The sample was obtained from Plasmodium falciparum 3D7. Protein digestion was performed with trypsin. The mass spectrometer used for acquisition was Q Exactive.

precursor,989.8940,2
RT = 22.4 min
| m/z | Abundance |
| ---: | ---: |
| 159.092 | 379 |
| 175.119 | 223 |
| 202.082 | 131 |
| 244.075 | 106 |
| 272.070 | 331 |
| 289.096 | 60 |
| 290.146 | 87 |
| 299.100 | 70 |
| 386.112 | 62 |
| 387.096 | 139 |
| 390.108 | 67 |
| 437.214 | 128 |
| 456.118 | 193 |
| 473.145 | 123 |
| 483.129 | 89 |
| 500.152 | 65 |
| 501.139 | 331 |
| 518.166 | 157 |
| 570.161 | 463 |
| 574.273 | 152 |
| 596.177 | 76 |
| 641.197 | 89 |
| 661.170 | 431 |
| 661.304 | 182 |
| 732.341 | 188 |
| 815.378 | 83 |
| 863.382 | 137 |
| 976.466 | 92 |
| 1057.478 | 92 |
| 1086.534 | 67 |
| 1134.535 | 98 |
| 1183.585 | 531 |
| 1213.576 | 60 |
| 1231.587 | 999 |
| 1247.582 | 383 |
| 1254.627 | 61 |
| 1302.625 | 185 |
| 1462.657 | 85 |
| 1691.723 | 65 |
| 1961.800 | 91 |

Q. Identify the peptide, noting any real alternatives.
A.
1) [Gln->pyro-Glu]-QC[Carbamidomethyl]DNC[Carbamidomethyl]AP[Oxidation]GTLMASHFDR | 99%

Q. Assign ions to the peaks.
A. y1 (175.119), a2 (244.075), b2 (272.070), y2 (290.146), b3 (387.096), internal-C[Carbamidomethyl]DN (390.108), y3 (437.214), a4 (473.145), b4-H2O (483.129), b4 (501.139), y4 (574.273), b5 (661.170), y5 (661.304), y6 (732.341), y7 (863.382), y8 (976.466), y10 (1134.535), y11 (1247.582)

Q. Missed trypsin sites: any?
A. The peptide contains none.

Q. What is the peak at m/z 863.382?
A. m/z: 863.382 | Ion: y7 | Description: the last 7 residues (MASHFDR), charge 1+